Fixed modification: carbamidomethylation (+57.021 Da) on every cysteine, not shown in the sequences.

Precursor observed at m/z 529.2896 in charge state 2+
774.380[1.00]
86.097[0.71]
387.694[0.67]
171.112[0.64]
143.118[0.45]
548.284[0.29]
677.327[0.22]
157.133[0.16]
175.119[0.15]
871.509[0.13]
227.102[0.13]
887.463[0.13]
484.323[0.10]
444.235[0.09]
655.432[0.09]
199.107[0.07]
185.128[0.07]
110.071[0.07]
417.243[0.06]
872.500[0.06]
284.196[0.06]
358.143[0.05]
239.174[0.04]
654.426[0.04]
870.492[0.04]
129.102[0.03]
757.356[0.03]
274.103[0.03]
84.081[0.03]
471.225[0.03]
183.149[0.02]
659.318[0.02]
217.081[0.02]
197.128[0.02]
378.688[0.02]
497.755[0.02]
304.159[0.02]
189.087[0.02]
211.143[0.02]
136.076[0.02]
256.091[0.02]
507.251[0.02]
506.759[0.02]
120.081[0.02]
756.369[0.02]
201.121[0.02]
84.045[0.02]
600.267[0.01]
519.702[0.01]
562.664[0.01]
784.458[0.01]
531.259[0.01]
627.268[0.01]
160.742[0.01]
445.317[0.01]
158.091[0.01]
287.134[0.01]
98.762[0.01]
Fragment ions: y1 (175.119), y2 (304.159), y3 (417.243), y4 (548.284), y5 (677.327), y6 (774.380), y6^2 (387.694), y7 (887.463), y7^2 (444.235), b2 (171.112), b3 (284.196), y1-NH3 (158.091), y2-NH3 (287.134), y4-NH3 (531.259), y5-H2O (659.318), y6-H2O (756.369), y6-NH3 (757.356), y6-H2O^2 (378.688), a2 (143.118), int(LP-CO) (183.149), int(PE-CO) (199.107), int(LP) (211.143), int(PE) (227.102), int(PEM) (358.143), int(LPEM) (471.225), int(PEMIE) (600.267), Imm-E-H2O (84.045), Imm-L/I (86.097)
Match: AVLPEMIER
Posterior probability: 0.99
Error: +0.8 ppm | Share of listed intensity explained: 81% | Bond coverage: 7 of 8 | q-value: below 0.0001 | Precursor neutral mass: 1056.565 Da

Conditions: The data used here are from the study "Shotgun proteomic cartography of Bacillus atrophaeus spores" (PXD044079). Sample origin: Bacillus atrophaeus ATCC 9372. Sample conditions: strain: ATCC 9372; material: spores; extract: SDS-PAGE single band, trypsin digest. Protease used: trypsin. The mass spectrometer was Q Exactive HF.